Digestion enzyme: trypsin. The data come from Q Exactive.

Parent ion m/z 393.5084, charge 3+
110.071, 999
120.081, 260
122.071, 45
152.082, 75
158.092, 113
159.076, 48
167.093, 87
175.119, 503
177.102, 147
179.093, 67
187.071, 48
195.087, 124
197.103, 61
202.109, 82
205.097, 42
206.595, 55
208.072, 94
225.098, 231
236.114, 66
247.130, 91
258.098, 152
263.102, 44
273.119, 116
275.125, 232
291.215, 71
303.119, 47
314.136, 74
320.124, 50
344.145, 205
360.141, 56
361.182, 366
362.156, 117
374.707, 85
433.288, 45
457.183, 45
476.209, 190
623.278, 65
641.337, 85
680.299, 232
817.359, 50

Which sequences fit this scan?
SHHHGFDADR
Chance of being right: 99%

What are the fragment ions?
y_1 at 175.119 | y_3 at 361.182 | y_4 at 476.209 | y_5 at 623.278 | y_6 at 680.299 | y_7 at 817.359 | b_2 at 225.098 | b_3 at 362.156 | y_1-17 at 158.092 | y_2-17 at 273.119 | b_3-18 at 344.145 | a_2 at 197.103 | internal-DA-28 at 159.076 | internal-HG-28 at 167.093 | internal-GF-28 at 177.102 | internal-DA at 187.071 | internal-HG at 195.087 | internal-GF at 205.097 | internal-HH-28 at 247.130 | internal-FD at 263.102 | internal-HH at 275.125 | internal-GFD at 320.124 | internal-HGFD at 457.183 | imm(H) at 110.071 | imm(F) at 120.081

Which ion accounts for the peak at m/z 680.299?
The identity of the m/z 680.299 peak is y_6: the last 6 residues (GFDADR), charge 1+.